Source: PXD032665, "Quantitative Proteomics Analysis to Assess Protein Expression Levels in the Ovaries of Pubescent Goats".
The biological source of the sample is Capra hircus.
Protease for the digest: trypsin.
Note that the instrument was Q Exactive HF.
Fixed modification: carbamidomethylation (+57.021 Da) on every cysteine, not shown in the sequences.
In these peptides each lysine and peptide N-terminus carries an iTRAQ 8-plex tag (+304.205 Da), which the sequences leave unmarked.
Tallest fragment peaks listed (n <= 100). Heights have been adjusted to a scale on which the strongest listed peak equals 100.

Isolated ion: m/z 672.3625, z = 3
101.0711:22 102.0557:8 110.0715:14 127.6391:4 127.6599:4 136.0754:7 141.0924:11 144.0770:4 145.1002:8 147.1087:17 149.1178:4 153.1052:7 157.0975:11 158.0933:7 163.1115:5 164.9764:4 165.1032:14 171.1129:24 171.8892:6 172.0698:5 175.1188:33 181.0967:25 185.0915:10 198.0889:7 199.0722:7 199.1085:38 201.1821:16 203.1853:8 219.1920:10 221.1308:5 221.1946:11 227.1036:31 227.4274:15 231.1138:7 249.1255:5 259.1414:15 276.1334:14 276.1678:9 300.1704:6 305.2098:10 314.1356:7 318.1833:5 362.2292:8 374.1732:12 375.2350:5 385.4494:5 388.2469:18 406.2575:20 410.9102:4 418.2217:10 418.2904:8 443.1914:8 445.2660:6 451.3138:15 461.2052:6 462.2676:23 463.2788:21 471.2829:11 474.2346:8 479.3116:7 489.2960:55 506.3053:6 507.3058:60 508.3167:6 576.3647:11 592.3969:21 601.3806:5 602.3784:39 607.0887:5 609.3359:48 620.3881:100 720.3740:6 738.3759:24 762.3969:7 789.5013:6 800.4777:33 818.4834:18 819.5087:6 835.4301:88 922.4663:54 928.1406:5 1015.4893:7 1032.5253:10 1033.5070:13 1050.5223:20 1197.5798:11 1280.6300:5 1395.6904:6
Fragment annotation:
mz,ion
175.1188,y1
276.1678,y2
375.2350,y3
462.2676,y4
609.3359,y5
738.3759,y6
835.4301,y7
418.2217,y7++
922.4663,y8
1050.5223,y9
1197.5798,y10
1395.6904,y12
406.2575,b1
507.3058,b2
620.3881,b3
818.4834,b5
158.0933,y1-NH3
259.1414,y2-NH3
720.3740,y6-H2O
1032.5253,y9-H2O
1033.5070,y9-NH3
1280.6300,y11-H2O
489.2960,b2-H2O
602.3784,b3-H2O
800.4777,b5-H2O
479.3116,a2
592.3969,a3
157.0975,int SP-CO
171.1129,int PT-CO
181.0967,int PT-H2O
185.0915,int SP
199.1085,int PT
227.1036,int PE
231.1138,int TF-H2O
249.1255,int TF
276.1334,int FQ
314.1356,int SPE
374.1732,int PEF
461.2052,int SPEF
474.2346,int PTFQ
101.0711,Q immonium
102.0557,E immonium
305.2098,tag ion
Peptide call: TTLPTFQSPEFSVTR
Confidence: confident
Other candidates: none in contention
Modifications: only the fixed ones; Calculated mass: 2014.0678 Da; Mass error: -1.1 ppm; Explained intensity: 73%; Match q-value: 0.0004; Neutral mass: 2014.066 Da; Order taken from the database: P4-T5